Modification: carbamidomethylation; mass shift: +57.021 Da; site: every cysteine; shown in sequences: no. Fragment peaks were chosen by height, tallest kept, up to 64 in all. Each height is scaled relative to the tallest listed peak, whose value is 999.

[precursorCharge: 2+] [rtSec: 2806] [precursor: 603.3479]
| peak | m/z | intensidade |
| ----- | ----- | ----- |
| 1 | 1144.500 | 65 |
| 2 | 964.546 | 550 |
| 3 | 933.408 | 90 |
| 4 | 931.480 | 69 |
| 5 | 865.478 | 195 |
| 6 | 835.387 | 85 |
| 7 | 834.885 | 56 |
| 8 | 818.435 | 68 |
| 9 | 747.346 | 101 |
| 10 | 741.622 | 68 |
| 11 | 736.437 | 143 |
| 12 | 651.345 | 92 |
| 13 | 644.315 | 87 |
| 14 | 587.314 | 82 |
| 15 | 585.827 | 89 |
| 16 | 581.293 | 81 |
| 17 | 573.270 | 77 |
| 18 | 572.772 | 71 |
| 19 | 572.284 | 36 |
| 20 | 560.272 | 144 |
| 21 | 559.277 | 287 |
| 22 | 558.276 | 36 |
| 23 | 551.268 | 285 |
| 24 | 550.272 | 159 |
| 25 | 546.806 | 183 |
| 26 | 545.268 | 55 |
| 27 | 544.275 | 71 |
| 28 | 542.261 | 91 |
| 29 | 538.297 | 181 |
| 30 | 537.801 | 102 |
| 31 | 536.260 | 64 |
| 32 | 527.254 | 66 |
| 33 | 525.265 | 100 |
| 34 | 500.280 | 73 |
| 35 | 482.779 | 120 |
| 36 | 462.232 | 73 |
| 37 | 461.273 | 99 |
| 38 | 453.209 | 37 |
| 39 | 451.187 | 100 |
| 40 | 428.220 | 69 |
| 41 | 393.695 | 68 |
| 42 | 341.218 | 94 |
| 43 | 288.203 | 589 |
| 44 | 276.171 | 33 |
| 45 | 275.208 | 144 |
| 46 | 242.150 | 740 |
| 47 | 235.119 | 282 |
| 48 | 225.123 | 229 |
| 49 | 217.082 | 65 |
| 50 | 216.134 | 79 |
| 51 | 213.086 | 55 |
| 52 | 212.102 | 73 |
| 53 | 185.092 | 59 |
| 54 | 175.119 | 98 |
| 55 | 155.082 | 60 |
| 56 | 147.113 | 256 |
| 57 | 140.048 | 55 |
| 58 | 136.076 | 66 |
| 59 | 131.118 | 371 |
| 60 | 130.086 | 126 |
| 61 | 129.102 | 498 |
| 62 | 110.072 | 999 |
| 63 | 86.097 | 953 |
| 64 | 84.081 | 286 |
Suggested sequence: IQVEFKGEKK, confident, 99%
Modifications: none
Calculated monoisotopic mass: 1204.6816 Da
Explained intensity: 47%
Bonds covered: 7 of 9
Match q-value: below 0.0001
Protein: Uncharacterized protein (NEMVEDRAFT_v1g189485, A7SG65)
Residues: 103-112
Matched peaks:
147.11 y1
275.21 y2
461.27 y4
736.44 y6
865.48 y7
964.55 y8
482.78 y8(2+)
546.81 y9(2+)
242.15 b2
341.22 b3
931.48 b8
129.10 y1-H2O
130.09 y1-NH3
537.80 y9-H2O(2+)
538.30 y9-NH3(2+)
225.12 b2-NH3
462.23 int EFKG
84.08 imm(K-NH3)
86.10 imm(L/I)

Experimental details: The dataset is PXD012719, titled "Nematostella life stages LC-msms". Species of origin: Nematostella vectensis. The digest was prepared with trypsin. Which instrument and fragmentation? Q Exactive and HCD.